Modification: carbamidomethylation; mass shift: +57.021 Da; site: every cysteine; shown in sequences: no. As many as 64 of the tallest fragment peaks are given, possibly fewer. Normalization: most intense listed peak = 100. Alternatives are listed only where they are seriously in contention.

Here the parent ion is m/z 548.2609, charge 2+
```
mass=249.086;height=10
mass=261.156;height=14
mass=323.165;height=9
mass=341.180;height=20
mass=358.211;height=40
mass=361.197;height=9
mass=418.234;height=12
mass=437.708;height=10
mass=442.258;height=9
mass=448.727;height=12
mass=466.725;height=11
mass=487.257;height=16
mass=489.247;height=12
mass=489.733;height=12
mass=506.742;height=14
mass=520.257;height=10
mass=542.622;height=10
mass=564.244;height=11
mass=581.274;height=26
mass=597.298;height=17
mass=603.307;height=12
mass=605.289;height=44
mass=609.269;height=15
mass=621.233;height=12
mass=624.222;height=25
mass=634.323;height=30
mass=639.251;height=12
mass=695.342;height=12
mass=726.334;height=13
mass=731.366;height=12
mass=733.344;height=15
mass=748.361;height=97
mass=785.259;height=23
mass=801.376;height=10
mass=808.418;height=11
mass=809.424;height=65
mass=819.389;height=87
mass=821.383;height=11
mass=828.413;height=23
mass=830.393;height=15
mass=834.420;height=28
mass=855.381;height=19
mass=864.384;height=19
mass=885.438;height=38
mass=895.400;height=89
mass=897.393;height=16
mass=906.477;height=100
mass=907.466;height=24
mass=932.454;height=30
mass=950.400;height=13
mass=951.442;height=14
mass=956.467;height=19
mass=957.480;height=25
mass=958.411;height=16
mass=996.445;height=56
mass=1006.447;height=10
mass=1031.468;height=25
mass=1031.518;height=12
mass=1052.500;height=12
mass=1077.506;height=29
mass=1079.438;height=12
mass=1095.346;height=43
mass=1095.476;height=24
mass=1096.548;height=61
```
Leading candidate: VTM[Oxidation]NFEPNK
Posterior probability: 0.99
Runners-up: none
PTMs: oxidation on M3
Calculated mass: 1094.5066 Da
Intensity explained: 28%
Bond coverage: 7 of 8
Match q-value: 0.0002
Precursor neutral mass: 1094.507 Da
Residues the ladder does not order: N8-K9
Labelled peaks:
  261.156 y2
  341.180 y3-17
  358.211 y3
  487.257 y4
  581.274 a5
  609.269 b5
  634.323 y5
  748.361 y6
  895.400 y7
  932.454 y8-64
  996.445 y8

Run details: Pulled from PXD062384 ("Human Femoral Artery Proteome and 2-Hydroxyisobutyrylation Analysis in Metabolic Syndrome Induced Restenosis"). The sample comes from Homo sapiens. The proteins were cleaved with trypsin. Tandem mass spectra were obtained on timsTOF Pro. Where isotope peaks gave a fragment's charge, it was converted to its singly charged m/z.